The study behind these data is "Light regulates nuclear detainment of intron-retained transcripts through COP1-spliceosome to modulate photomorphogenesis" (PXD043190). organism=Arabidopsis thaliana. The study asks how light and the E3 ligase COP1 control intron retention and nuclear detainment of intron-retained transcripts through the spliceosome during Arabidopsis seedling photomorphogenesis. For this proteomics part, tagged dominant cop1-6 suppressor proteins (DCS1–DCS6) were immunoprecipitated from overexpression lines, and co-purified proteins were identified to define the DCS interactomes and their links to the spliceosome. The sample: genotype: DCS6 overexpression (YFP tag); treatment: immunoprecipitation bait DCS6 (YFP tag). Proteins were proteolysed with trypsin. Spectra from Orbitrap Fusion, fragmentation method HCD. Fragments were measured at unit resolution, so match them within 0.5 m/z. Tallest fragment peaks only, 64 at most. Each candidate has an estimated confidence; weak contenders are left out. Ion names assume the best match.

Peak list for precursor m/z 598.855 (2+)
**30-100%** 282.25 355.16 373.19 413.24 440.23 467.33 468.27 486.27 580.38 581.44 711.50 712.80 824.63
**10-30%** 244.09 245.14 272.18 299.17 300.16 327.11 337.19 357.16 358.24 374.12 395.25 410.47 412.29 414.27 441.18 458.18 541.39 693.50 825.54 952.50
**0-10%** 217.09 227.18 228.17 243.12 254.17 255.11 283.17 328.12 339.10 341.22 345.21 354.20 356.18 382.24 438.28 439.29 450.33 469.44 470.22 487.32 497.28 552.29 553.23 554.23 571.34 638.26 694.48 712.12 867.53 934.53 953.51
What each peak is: 245.14 -> y2 +IL, 413.24 -> y4 +PA, 541.39 -> y5 +K, 711.50 -> y7 +IG, 824.63 -> y8 +I, 373.19 -> b3 +EGW, 486.27 -> b4 +I, 952.50 -> b9, 227.18 -> y2-H2O, 395.25 -> y4-H2O, 693.50 -> y7-H2O, 355.16 -> b3-H2O, 638.26 -> b6-H2O, 934.53 -> b9-H2O, 345.21 -> a3, 458.18 -> a4, 571.34 -> a5, 356.18 -> b3-H2O M+1, 374.12 -> b3 M+1, 414.27 -> y4 M+1, 487.32 -> b4 M+1, 825.54 -> y8 M+1, 953.51 -> b9 M+1
Candidate: EGWIIGKPAIL
P(correct): 0.99
Other candidates: -
Modifications: none
Chemical formula: C58H93N13O14
Monoisotopic mass: 1195.6965 Da
Intensity explained: 49%
Backbone bonds with an ion: 5 of 10
Termini: one end was not made by the enzyme
Order not shown by the fragments: E1-W3, I5-G6, P8-A9